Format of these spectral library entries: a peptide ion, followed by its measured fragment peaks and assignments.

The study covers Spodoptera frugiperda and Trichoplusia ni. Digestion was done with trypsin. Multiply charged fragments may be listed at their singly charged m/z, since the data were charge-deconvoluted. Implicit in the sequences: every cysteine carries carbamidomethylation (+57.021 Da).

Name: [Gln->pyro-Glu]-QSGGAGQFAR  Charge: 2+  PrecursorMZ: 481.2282
  578.3046; 100 = y5
  313.1156; 43 = b4
  147.3919; 21
  147.4163; 21
  120.0806; 20 = immonium F
  281.1144; 18
  393.2250; 12 = y3
  175.1190; 12 = y1
  384.1525; 11 = b5
  503.2937; 11
  249.1233; 9
  521.2797; 9 = y4
  246.1566; 9 = y2
  649.3519; 8
  256.0930; 8 = b3
  185.1651; 8
  285.1202; 7 = a4
  129.1021; 7
  136.0757; 7
  390.2051; 7
  330.8070; 7
  420.6252; 6
  461.7677; 6
  186.0876; 6 = internal-GQ
  311.5943; 5
  130.0881; 5
  171.5441; 5
  164.4073; 4
Est. probability: 0.99

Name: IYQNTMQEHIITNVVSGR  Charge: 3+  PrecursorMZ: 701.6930
  1809.8966; 100 = y16-NH3
  845.4849; 85 = y8
  1698.8613; 69 = y15
  1095.6300; 58 = y10
  732.4018; 53 = y7
  249.1600; 50 = a2
  958.5693; 49 = y9
  136.0759; 48 = immonium Y
  1989.9832; 45 = y17
  1826.9197; 38 = y16
  1224.6711; 32 = y11
  1584.8174; 30 = y14
  1792.8777; 30
  1681.8383; 26 = y15-NH3
  1352.7257; 23 = y12
  1484.7811; 19
  418.2415; 18 = y4
  631.3530; 17 = y6
  277.1550; 15 = b2
  904.9600; 14 = y16-H2O++
  292.1293; 13 = internal-YQ
  1972.9648; 13 = y17-NH3
  319.1730; 12 = y3
  1334.7135; 12 = y12-H2O
  742.3990; 9
  517.3088; 9 = y5
  1954.9468; 9
  965.4186; 8
  1790.8925; 8
  1566.8048; 7 = y14-H2O
  852.3327; 7
  854.3914; 7
  181.0975; 7
  671.3870; 6
  741.2986; 5
  1837.8915; 5
  327.1294; 5
  216.0977; 5 = internal-NT
  458.1714; 4
  1483.7711; 4 = y13
  243.1089; 4 = internal-QN
  1145.5065; 4 = b9
  603.6411; 4
  828.4639; 4 = y8-NH3
  1032.4268; 4
  869.3592; 4
  851.3435; 4
  1775.8488; 4
  1003.4561; 4
  175.1189; 4 = y1
  676.8712; 3 = y12++
  232.1400; 3 = y2
  344.1567; 3 = internal-QNT
  915.4561; 3
  1206.6569; 3 = y11-H2O
  382.1734; 3
  982.4417; 3
  405.2111; 3 = b3
  853.3190; 3
  613.3306; 3
  198.0877; 3 = internal-NT-H2O
  1078.4908; 3
  824.3276; 3
  840.9335; 3 = y15-H2O++
  475.1988; 3 = internal-QNTM
  715.2738; 3
  967.4608; 3
  302.1467; 2 = y3-NH3
  1258.5909; 2 = b10
  258.1088; 2 = internal-QE
  226.0815; 2
  1810.9344; 2
  968.5009; 2
  395.1677; 2 = internal-QEH
  639.2939; 2
  586.2315; 2
  275.1022; 2
  267.1089; 2 = internal-EH
  627.2594; 2
  714.2942; 2
  326.1466; 2 = internal-QNT-H2O
  827.4731; 2 = y8-H2O
  457.1894; 2
  837.3685; 2
  526.2099; 2 = internal-MQEH
  964.4304; 2
  740.3391; 2
  713.3086; 2
  673.3831; 2
  365.1477; 2
  937.4214; 2
  158.0921; 2 = y1-NH3
  380.1940; 2 = internal-EHI
  507.2213; 2 = internal-YQNT
  364.1615; 2
  1079.5151; 2
  223.1556; 2
  389.1471; 2 = internal-MQE
  659.3526; 2
  181.0607; 1
Est. probability: 0.99

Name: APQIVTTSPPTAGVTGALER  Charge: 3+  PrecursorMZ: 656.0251
  646.3521; 100 = y6
  1168.6331; 89 = y12
  802.4432; 85 = y8
  1150.6235; 62 = y12-H2O
  1071.5801; 61 = y11
  545.3046; 57 = y5
  873.4821; 39 = y9
  974.5311; 28 = y10
  780.4237; 26 = b8-H2O
  1053.5652; 24 = y11-H2O
  509.3105; 23 = b5
  762.4150; 23
  745.4207; 22 = y7
  798.4376; 22 = b8
  410.2386; 21 = b4
  278.1498; 16 = internal-PPT-H2O
  297.1565; 14 = b3
  339.2036; 14 = internal-PQI
  226.1185; 13 = internal-PQ
  175.1195; 10 = y1
  173.0924; 9 = internal-TA
  1221.6355; 9
  438.2719; 8 = internal-PQIV
  381.7092; 7
  296.1600; 7 = internal-PPT
  488.2834; 7 = y4
  578.3318; 7
  733.4063; 7
  479.2640; 6
  693.3868; 6
  1051.5322; 6
  610.3491; 6
  417.2462; 5 = y3
  442.2301; 5
  481.3122; 5 = a5
  382.2462; 5 = a4
  523.2907; 5 = internal-PPTAGV
  367.2012; 5 = internal-PPTA
  1821.8734; 5
  602.3188; 5
  424.2227; 5 = internal-PPTAG
  201.0872; 5
  984.5112; 4
  178.2093; 4
  129.1024; 4
  629.3390; 4
  880.4638; 4
  141.1022; 4 = a2
  713.3469; 4
  169.0977; 4 = b2
  611.3338; 4
  711.3890; 4
  258.1087; 4
  390.7172; 4
  956.5173; 3 = y10-H2O
  744.4099; 3
  840.4205; 3
  155.0818; 2 = internal-TA-H2O
  252.1344; 2
  802.2734; 2
  272.1236; 2
  675.3851; 2
  953.4913; 2
  304.1620; 2 = y2
  242.1501; 2 = internal-QI
  439.2442; 2
  709.3892; 2
  527.2896; 2 = y5-H2O
  681.3619; 2
  1033.4716; 2
  545.3940; 2
  539.3195; 2 = internal-PQIVT
  349.1873; 2
  592.3389; 2
  967.9635; 2
  727.4020; 2
  120.0808; 2
  171.1129; 2 = internal-PT-CO
  199.1081; 2 = internal-PT
  426.2371; 2 = internal-PTAGV
  521.3134; 2
  839.4105; 2
  1338.7218; 2
  214.1558; 2 = internal-QI-CO
  329.1843; 2 = internal-TAGV
  1093.5895; 2 = b11
  574.3191; 2
  268.1660; 2
  976.5239; 2
  287.1361; 1 = y2-NH3
  323.6801; 1 = y6++
  1033.9967; 1
  185.0917; 1 = internal-SP
  812.4062; 1
  797.3902; 1
  338.1931; 1
  383.1912; 1 = internal-TSPP
  1203.6415; 1 = b13-H2O
  454.2306; 1
  201.1228; 1 = internal-VT
Est. probability: 0.99

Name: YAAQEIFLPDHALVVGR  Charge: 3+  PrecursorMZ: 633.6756
  963.5394; 100 = y9
  235.1083; 26 = b2
  1076.6228; 23 = y10
  207.1128; 22 = a2
  136.0759; 22 = immonium Y
  387.1889; 20
  369.1750; 19
  219.1494; 16
  201.1237; 16
  120.0812; 14 = immonium F
  516.2463; 13
  1223.6874; 13 = y11
  534.2569; 12
  334.1378; 12
  247.1446; 12
  334.1806; 12
  200.1026; 9 = internal-AQ
  263.1034; 9
  316.1668; 9
  403.1626; 8
  543.3646; 8 = y5
  173.1285; 8
  486.2626; 8
  300.1550; 8
  614.4003; 8 = y6
  615.3166; 8
  272.1623; 8
  430.2790; 7 = y4
  468.2465; 7
  506.2604; 7
  431.1960; 7
  544.2790; 6
  612.3441; 6 = y11++
  751.4533; 6 = y7
  488.2438; 6
  300.1915; 6
  243.1342; 4 = internal-EI
  306.1439; 4 = b3
  605.3284; 4
  261.1602; 4 = internal-IF
  362.1718; 4
  329.1458; 4 = internal-AQE
  733.4065; 3 = y13++
  502.2313; 3
  233.1652; 3 = internal-IF-CO
  429.2532; 3
  390.2025; 3 = internal-EIF
  473.2724; 3 = y9-H2O++
  258.1101; 3 = internal-QE
  433.2082; 3
  788.9290; 3 = y14-NH3++
  588.3100; 3
  520.2407; 3
  419.2272; 3
  1678.7584; 3
  587.3228; 2
  441.2323; 2
  1336.7968; 2 = y12
  405.2204; 2
  169.0973; 2
  326.2065; 2
  187.1078; 2
  187.0712; 2
  143.7512; 2
Est. probability: 0.99